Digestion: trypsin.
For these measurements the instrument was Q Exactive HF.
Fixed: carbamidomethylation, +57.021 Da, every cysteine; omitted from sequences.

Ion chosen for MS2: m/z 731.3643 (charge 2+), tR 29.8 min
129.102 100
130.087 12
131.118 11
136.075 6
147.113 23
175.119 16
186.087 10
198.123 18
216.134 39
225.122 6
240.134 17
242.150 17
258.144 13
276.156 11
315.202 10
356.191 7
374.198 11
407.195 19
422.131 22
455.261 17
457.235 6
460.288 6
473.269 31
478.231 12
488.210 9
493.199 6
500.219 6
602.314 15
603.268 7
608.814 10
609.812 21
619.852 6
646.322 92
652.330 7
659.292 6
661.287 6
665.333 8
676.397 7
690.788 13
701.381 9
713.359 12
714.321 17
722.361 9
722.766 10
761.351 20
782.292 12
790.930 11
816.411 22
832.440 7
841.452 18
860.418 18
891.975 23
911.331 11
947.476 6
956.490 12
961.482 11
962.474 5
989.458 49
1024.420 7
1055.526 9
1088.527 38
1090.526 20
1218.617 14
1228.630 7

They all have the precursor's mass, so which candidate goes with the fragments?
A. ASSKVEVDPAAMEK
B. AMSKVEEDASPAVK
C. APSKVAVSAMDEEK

(A)

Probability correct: 0.99
Annotated peaks: 129.10 [y(1)-H2O], 130.09 [y(1)-NH3], 147.11 [y(1)], 198.12 [internal SK-H2O], 216.13 [internal SK], 240.13 [internal PAA], 258.14 [y(2)-H2O], 276.16 [y(2)], 315.20 [internal SKV], 356.19 [b(4)-H2O], 407.20 [y(3)], 455.26 [b(5)-H2O], 457.24 [b(9)^2], 473.27 [b(5)], 478.23 [y(4)], 500.22 [internal PAAME], 602.31 [b(6)], 608.81 [y(11)^2], 646.32 [y(6)], 652.33 [y(12)^2], 701.38 [b(7)], 722.36 [precursor-H2O^2], 761.35 [y(7)], 816.41 [b(8)], 860.42 [y(8)], 989.46 [y(9)], 1055.53 [b(11)], 1088.53 [y(10)]